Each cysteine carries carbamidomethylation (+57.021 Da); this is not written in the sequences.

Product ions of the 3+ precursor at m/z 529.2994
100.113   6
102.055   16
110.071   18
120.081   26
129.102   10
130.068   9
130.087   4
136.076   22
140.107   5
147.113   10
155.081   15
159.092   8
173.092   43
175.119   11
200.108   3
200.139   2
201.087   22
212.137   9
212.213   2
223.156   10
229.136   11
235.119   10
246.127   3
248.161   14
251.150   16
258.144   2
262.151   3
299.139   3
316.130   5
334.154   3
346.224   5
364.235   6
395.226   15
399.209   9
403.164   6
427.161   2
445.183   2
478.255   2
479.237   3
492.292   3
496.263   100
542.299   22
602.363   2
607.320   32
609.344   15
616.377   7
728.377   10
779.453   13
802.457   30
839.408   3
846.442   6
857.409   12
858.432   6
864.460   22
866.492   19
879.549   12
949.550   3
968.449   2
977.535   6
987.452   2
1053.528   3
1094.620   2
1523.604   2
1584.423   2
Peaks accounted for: 175.119 is y1, 262.151 is y2, 399.209 is y3, 200.108 is y3++, 496.263 is y4, 609.344 is y5, 779.453 is y7, 866.492 is y8, 251.150 is b2, 364.235 is b3, 492.292 is b4, 607.320 is b5, 864.460 is b8, 977.535 is b9, 478.255 is y4-H2O, 479.237 is y4-NH3, 346.224 is b3-H2O, 846.442 is b8-H2O, 223.156 is a2, 949.550 is a9, 235.119 is PH internal, 258.144 is LSG internal, 110.071 is immonium H
Likeliest peptide: HLIQDLSGLLPHSR (very high, 99%)
Chemical formula: C70H116N22O20 | Monoisotopic mass: 1584.8736 Da | Precursor mass error: +1.7 ppm | Cleavages seen: 12 of 13 | Protein: Ribosome biogenesis protein BRX1 (BRX1, Q08235) | Measured neutral mass: 1584.876 Da | Order taken from the database: H1-L2

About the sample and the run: The proteins had been digested by trypsin. Acquisition instrument: Q Exactive HF.